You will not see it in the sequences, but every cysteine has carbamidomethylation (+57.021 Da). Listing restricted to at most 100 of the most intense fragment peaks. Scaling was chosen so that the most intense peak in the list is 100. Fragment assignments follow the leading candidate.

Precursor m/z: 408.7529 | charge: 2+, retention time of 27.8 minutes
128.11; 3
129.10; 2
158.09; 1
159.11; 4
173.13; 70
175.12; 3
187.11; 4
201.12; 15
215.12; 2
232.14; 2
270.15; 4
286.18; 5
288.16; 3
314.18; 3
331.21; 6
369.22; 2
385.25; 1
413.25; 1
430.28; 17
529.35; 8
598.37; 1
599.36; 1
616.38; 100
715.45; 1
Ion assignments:
y1 +R 175.12
y2 +G 232.14
y3 +V 331.21
y4 +V 430.28
y5 +V 529.35
y6 +S 616.38
y7 +V 715.45
b2 +TV 201.12
b3 +S 288.16
y1-17 158.09
y2-17 215.12
y3-17 314.18
y4-17 413.25
y6-18 598.37
b3-18 270.15
b4-18 369.22
a2 173.13
int. VS-28 159.11
int. VS 187.11
int. VSV 286.18
int. VSVV 385.25
Best match: TVSVVVGR, probability 99%
Elemental formula: C35H65N11O11
Precursor error: +5.8 ppm
Bond coverage: 7 of 7

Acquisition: Species sampled: Homo sapiens. The enzyme used for digestion was trypsin. Peptide fragmentation: HCD.